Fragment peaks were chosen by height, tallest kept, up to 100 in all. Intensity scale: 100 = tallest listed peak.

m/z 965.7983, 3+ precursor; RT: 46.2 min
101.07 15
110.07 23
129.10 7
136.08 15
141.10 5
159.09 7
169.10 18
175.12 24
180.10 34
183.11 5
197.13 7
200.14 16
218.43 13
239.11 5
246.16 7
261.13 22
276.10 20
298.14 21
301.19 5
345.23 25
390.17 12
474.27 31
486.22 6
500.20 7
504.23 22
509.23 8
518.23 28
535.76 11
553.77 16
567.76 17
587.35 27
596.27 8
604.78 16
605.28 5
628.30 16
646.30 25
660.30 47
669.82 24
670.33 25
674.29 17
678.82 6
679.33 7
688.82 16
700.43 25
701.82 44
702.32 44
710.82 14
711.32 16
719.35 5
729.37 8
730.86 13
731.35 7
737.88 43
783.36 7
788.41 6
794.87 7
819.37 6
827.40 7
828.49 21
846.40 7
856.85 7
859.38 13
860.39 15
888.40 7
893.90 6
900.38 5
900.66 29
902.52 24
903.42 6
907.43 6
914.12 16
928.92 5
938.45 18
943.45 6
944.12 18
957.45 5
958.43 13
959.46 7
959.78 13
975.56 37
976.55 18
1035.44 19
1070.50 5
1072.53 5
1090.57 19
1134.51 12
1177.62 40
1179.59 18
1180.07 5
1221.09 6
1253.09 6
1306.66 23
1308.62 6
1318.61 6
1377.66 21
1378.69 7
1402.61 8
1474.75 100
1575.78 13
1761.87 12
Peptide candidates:
#1 IM(ox)EFHHSHVGQTPAESDFQLLEVAR via the M+1 peak	0.90
Elemental formula: C127H192N36O40S | Monoisotopic mass: 2893.3817 Da | Share of listed intensity explained: 61% | Backbone bonds with an ion: 20 of 24 | Source protein: FERM, ARHGEF and pleckstrin domain-containing protein 1 (Farp1, F8VPU2) | Position in protein: 196-220 | Organism: Mus musculus | Measured neutral mass: 2894.373 Da (M+1 peak) | Residues the ladder does not order: I1-M2, H6-H8, P13-A14
Peak labels:
101.07: immonium Q
110.07: immonium H
141.10: internal PA-CO
169.10: internal PA
175.12: y1
197.13: b2-CH4SO
246.16: y2
261.13: b2
298.14: internal PAE
345.23: y3
390.17: b3
474.27: y4
500.20: internal PAESD
509.23: b8-H2O^2
518.23: b8^2
567.76: b9^2
587.35: y5
596.27: b10^2
646.30: a5
660.30: b11^2
674.29: b5
700.43: y6
701.82: b12-H2O^2
702.32: b12-NH3^2
710.82: b12^2
711.32: b12^2 13C
729.37: y13-NH3^2
737.88: y13^2
788.41: y14^2
794.87: b14^2
828.49: y7
859.38: b15^2
893.90: b16-H2O^2
959.46: precursor-H2O^3
959.78: precursor-NH3^3
975.56: y8
1035.44: b8
1090.57: y9
1134.51: b9
1177.62: y10
1179.59: y21^2
1306.66: y11
1308.62: y23-H2O^2
1402.61: b12-H2O
1474.75: y13
1575.78: y14

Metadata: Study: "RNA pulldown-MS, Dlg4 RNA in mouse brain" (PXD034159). Sample origin: Mus musculus. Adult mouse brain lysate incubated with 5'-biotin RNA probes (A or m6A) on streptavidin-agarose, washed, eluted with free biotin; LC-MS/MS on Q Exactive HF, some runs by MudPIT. Conditions of this sample: material: brain lysate; extract: RNA pulldown eluate (biotin elution). Proteolysis was carried out with trypsin. The instrument used was Q Exactive HF.